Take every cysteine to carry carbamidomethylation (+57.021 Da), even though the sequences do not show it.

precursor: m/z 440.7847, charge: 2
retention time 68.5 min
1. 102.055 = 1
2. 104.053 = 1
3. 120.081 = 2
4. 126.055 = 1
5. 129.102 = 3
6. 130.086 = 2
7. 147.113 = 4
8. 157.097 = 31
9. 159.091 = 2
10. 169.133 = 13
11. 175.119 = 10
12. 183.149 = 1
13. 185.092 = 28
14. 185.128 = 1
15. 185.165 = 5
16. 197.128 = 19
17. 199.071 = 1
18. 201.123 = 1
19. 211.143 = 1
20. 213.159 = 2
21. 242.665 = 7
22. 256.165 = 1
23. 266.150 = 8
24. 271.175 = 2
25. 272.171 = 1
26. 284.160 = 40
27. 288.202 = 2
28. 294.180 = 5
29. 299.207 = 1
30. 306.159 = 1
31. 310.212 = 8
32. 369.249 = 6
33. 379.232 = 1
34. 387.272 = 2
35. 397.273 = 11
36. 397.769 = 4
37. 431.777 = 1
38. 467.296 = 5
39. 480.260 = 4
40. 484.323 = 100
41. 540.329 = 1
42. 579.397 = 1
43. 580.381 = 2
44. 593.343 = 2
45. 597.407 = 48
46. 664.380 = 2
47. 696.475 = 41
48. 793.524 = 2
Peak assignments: 175.119 = y1+; 288.202 = y2+; 387.272 = y3+; 484.323 = y4+; 242.665 = y4++; 597.407 = y5+; 299.207 = y5++; 696.475 = y6+; 793.524 = y7+; 185.092 = b2+; 284.160 = b3+; 271.175 = y2-NH3+; 467.296 = y4-NH3+; 580.381 = y5-NH3+; 266.150 = b3-H2O+; 379.232 = b4-H2O+; 157.097 = a2+; 256.165 = a3+; 431.777 = p-H2O++; 169.133 = PV-CO internal; 183.149 = LP-CO internal; 185.165 = VL-CO internal; 197.128 = PV internal; 211.143 = LP internal; 213.159 = VL internal; 310.212 = PVL internal
Candidate sequences:
1) SPVLPVLR - near certain, 99%
Chemical formula: C41H73N11O10 | Share of listed intensity explained: 86% | Cleavages seen: 7 of 7 | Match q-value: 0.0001 | From protein: SEC7 domain-containing protein (AXG93_2637s1050, A0A176VEI4) | Residues: 1176-1183 | Protein's organism: Marchantia polymorpha | Neutral mass: 879.555 Da | Residues the ladder does not order: none

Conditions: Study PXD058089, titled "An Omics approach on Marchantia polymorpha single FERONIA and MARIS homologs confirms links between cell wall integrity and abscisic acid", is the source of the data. Source organism: Marchantia polymorpha. Sample conditions: run type: fraction series; material: thallus with rhizoids; pooled conditions: Tak-1, Tak-2, Mpfer-1, Mpmri-1; extract: strong cation exchange fractionation; fraction: SCX fraction 7. For digestion, trypsin was used. Peptides were fragmented with HCD and the spectra were recorded on Q Exactive Plus.